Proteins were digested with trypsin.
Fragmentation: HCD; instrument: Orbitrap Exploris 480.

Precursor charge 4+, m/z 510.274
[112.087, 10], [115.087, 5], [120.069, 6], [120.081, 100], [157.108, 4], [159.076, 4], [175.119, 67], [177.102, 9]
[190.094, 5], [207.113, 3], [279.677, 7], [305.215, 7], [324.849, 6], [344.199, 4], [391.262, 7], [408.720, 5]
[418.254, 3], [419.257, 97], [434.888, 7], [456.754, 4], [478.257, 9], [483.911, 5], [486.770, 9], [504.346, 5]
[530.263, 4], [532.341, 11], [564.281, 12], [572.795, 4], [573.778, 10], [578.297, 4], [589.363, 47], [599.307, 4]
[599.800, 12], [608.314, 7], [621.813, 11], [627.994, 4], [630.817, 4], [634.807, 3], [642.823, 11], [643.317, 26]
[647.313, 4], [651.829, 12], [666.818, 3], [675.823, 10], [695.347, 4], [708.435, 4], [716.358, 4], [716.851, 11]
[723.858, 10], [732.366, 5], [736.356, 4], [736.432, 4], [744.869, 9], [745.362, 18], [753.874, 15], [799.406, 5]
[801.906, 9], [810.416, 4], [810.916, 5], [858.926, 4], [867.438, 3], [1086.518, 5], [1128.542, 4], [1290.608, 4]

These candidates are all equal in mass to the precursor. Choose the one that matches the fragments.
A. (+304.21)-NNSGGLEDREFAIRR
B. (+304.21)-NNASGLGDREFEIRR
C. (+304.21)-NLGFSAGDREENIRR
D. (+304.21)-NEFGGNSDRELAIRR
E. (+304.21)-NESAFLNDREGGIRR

C
Matching the b and y ions to the spectrum gives 3 for A, 3 for B, 17 for C, 3 for D and 5 for E.

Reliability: 99%
Ion assignments: {"immonium R-17": 112.087, "immonium F": 120.081, "y(1)-18": 157.108, "int. SA": 159.076, "y(1)": 175.119, "y(4)^2": 279.677, "cleaved tag": 305.215, "y(7)^3": 324.849, "y(5)^2": 344.199, "a(1)": 391.262, "y(6)^2": 408.720, "b(1)": 419.257, "y(11)^3": 434.888, "y(7)-17^2": 478.257, "y(12)^3": 483.911, "y(7)^2": 486.770, "a(2)": 504.346, "b(2)": 532.341, "y(9)-17^2": 564.281, "y(9)^2": 572.795, "b(3)": 589.363, "y(10)-18^2": 599.307, "y(10)-17^2": 599.800, "y(10)^2": 608.314, "y(11)-18^2": 642.823, "y(11)-17^2": 643.317, "y(11)^2": 651.829, "a(4)": 708.435, "y(12)-18^2": 716.358, "y(12)-17^2": 716.851, "b(4)": 736.432, "y(13)-18^2": 744.869, "y(13)-17^2": 745.362, "y(13)^2": 753.874, "y(6)-17": 799.406, "y(14)-17^2": 801.906, "y(14)^2": 810.416, "y(14)^2+i": 810.916}